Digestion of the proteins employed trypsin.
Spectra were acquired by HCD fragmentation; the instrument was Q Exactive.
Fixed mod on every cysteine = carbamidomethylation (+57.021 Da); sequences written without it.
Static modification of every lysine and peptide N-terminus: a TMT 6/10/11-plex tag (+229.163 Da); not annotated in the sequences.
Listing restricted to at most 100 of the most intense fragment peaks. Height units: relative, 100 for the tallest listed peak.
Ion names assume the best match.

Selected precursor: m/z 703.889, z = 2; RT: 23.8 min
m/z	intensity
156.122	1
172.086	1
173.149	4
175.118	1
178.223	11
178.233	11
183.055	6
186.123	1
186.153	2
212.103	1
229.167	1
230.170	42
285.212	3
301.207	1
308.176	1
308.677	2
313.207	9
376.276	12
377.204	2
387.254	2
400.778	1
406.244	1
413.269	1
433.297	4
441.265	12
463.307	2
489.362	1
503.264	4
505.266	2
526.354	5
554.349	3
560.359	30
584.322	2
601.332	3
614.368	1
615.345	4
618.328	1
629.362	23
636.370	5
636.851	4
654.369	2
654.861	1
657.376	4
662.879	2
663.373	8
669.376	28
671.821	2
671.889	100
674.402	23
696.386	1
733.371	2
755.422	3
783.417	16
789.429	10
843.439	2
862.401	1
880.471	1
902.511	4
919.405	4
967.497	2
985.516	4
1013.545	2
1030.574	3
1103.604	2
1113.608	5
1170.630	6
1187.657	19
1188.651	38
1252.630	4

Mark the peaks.
230.170 is whole tag, 376.276 is y1, 377.204 is b1, 441.265 is b2-CH4SO, 463.307 is y2, 505.266 is b2, 554.349 is b3-CH4SO, 560.359 is y3, 657.376 is y4-NH3, 669.376 is b4-CH4SO, 671.889 is p-CH4SO^2, 674.402 is y4, 733.371 is b4, 783.417 is b5-CH4SO, 789.429 is y5, 880.471 is b6-CH4SO, 902.511 is y6, 967.497 is b7-CH4SO, 1013.545 is y7-NH3, 1030.574 is y7

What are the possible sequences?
{"M[+15.9949]QLDNPSK": 0.99}

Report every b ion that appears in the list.
b1, b2 and b4.

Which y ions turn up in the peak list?
y1, y2, y3, y4, y5, y6 and y7.

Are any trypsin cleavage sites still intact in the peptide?
Zero missed sites.